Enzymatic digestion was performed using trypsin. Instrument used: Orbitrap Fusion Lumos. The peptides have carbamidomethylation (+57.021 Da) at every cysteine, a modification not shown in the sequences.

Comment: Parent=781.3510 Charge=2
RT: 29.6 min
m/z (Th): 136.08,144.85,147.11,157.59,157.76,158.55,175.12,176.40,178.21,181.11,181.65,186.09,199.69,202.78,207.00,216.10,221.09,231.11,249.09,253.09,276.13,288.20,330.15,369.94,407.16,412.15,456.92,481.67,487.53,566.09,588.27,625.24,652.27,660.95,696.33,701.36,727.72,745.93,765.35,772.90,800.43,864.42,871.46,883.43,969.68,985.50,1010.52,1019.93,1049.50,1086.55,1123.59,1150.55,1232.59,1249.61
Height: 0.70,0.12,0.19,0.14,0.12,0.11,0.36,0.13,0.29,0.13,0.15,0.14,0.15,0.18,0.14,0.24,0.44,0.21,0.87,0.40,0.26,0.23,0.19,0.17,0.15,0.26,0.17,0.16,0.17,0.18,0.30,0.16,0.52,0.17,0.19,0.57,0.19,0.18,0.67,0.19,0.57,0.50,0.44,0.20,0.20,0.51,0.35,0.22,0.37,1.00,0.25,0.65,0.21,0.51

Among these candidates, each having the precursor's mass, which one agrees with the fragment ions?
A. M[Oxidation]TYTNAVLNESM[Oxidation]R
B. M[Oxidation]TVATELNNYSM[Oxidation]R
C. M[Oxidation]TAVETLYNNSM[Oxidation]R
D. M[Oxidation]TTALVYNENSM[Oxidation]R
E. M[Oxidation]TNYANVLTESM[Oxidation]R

Answer: A, M[Oxidation]TYTNAVLNESM[Oxidation]R.

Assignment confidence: very strong, 99%
Annotation:
1086.55	y(10)-64
249.09	b(2)
136.08	immonium Y
765.35	y(6)
1150.55	y(10)
701.36	y(6)-64
800.43	y(7)-64
652.27	y(5)
985.50	y(9)-64
1249.61	y(11)-64
864.42	y(7)
221.09	a(2)
871.46	y(8)-64
1049.50	y(9)
175.12	y(1)
588.27	y(5)-64
412.15	b(3)